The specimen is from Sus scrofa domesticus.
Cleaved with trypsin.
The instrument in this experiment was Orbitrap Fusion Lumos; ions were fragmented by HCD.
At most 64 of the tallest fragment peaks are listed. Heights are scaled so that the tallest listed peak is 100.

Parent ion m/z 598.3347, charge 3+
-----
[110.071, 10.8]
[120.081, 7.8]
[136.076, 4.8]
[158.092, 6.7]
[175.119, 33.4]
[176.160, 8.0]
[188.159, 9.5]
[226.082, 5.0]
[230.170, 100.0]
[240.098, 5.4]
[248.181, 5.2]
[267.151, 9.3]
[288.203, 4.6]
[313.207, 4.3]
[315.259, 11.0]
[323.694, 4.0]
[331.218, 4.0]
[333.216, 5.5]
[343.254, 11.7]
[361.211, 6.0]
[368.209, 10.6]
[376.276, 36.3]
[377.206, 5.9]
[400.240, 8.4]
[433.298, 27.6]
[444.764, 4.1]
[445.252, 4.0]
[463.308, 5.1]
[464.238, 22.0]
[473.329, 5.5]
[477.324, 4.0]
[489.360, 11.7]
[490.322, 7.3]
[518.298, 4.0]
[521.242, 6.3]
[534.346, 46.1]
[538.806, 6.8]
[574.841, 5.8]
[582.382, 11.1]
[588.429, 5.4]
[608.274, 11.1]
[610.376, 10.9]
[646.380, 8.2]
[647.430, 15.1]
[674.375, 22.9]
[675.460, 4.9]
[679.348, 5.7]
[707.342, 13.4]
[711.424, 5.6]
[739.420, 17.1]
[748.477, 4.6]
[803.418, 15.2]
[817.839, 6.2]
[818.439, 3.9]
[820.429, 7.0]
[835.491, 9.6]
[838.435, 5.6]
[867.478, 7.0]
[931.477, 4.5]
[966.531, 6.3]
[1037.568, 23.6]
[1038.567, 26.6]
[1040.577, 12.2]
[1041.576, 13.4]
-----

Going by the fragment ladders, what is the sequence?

In neutral form, the 3+ precursor at m/z 598.3347 has a mass of 1791.982 Da.

y series, C-terminal residue first, counted from water plus a proton (19.018):
y1 376.276: +357.258 = K(+229.16)
y2 433.298: +57.022 = G
y3 534.346: +101.048 = T
y4 647.430: +113.084 = L/I
y5 748.477: +101.047 = T
Subtract the last y ion from the whole peptide (MH+): 1044.51 = a gap, not read here

b series, reading in from the N-terminus, initial value a proton (1.007):
b1 377.206: +376.199 = M(+15.99) with the terminal +229.16
b2 464.238: +87.032 = S
b4 674.375: +210.137 = a mass that would fit L/I + P
b5 803.418: +129.043 = E
b6 931.477: +128.059 = Q

Given the precursor mass, the b ion at 931.477 and the y ion at 748.477 break bonds that are 114.04 apart: N

The steps fix [+229.1629]-M[+15.9949]S[210.137]EQNTLTGK[+229.1629], where a mass stands for residues that they leave open. Each L may be isoleucine.

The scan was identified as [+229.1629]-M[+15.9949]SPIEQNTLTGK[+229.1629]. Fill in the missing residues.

PI weighs 210.137, for the gap of 210.137.
The peptide's calculated mass is 1791.981 Da.

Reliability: secure
Ions assigned: 230.17 whole tag, 376.28 y1, 377.21 b1, 400.24 b2-CH4SO, 433.30 y2, 464.24 b2, 534.35 y3, 610.38 b4-CH4SO, 646.38 a4, 647.43 y4, 674.38 b4, 739.42 b5-CH4SO, 748.48 y5, 803.42 b5, 867.48 b6-CH4SO, 931.48 b6